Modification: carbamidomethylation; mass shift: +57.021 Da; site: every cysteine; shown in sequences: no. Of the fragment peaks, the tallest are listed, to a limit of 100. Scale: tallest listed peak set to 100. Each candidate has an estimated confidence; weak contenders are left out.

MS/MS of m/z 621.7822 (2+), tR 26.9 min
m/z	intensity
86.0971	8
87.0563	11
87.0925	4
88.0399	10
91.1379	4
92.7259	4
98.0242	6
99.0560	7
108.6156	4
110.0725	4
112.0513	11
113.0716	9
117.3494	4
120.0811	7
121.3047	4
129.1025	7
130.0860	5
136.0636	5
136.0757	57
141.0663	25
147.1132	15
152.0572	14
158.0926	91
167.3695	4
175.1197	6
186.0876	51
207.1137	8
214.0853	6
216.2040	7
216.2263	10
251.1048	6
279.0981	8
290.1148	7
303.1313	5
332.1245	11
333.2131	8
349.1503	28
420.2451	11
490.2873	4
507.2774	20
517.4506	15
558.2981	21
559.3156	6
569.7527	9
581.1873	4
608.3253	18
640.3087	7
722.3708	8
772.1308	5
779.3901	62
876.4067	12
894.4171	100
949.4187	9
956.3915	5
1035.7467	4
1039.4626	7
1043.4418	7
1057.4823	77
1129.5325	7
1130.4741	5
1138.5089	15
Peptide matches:
1. NAYDGNTSSSVK - firm
Molecular formula: C50H79N15O22
Mass error: -2.1 ppm
Source protein: Uncharacterized protein (PBR_0808, D8E0I3)
Location: 436-447
Protein's organism: Segatella baroniae
Neutral mass: 1241.550 Da
Order not shown by the fragments: N1-A2, S10-V11
Ions assigned: 87.0563 (a1), 88.0399 (immonium D), 129.1025 (y1-H2O), 130.0860 (y1-NH3), 136.0757 (immonium Y), 147.1132 (y1), 158.0926 (a2), 186.0876 (b2), 251.1048 (int YD-CO), 279.0981 (int YD), 303.1313 (int NTS), 332.1245 (b3-NH3), 333.2131 (y3), 349.1503 (b3), 420.2451 (y4), 507.2774 (y5), 608.3253 (y6), 722.3708 (y7), 779.3901 (y8), 876.4067 (y9-H2O), 894.4171 (y9), 1039.4626 (y10-H2O), 1057.4823 (y10)

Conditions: The specimen is from Segatella baroniae B14. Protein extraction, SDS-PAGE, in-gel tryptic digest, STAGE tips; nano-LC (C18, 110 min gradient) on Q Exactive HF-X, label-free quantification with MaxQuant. Conditions of this sample: strain: B14; material: cells; medium: M2-B. Protease used: trypsin. The peptide ions were fragmented by HCD.